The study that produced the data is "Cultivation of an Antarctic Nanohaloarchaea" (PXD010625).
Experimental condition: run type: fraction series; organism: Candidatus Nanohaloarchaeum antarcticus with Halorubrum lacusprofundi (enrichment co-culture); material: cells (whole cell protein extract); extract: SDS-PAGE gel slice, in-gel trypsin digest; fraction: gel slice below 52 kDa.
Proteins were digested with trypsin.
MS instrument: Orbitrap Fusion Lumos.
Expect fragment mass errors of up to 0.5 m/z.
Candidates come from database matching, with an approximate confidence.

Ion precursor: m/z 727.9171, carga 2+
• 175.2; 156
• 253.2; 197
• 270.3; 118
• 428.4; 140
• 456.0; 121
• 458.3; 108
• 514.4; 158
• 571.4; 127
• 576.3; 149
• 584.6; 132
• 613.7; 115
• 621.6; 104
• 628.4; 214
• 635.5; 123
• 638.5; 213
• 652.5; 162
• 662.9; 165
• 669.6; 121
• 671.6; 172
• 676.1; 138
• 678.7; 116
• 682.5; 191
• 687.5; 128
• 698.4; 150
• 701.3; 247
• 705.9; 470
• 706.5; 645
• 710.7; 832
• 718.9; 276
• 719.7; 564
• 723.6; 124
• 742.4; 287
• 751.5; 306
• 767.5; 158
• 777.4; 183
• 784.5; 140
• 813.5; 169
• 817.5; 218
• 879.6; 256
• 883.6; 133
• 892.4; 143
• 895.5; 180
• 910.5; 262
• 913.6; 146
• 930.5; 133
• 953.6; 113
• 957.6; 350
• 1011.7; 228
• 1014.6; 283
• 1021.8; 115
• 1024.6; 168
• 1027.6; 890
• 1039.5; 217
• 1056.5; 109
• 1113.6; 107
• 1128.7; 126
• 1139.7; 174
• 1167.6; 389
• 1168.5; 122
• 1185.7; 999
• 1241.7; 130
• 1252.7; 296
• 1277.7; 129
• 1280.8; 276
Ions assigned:
y1 +R: 175.2
y4 +C(+57.02)QI: 576.3
y6 +IQ: 817.5
y7 +L: 930.5
y8 +P: 1027.6
y8^2: 514.4
y9 +T: 1128.7
y10 +G: 1185.7
y11^2 +R: 671.6
b2 +LR: 270.3
b4 +GT: 428.4
b6 +PL: 638.5
b7 +I: 751.5
b8 +Q: 879.6
b9 +C(+57.02): 1039.5
b10 +Q: 1167.6
b11 +I: 1280.8
y7-17: 913.6
b2-17: 253.2
a9: 1011.7
a10: 1139.7
a11: 1252.7
b10^2 or y10-18^2: 584.6
parent-18^2: 718.9
b10 M+1: 1168.5
Candidate peptides:
1. LRGTPLIQC(+57.02)QIR, confident
Theoretical neutral mass: 1453.8188 Da; Mass error: +0.6 ppm; Backbone bonds with an ion: 11 of 11; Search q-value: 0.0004; Order taken from the database: none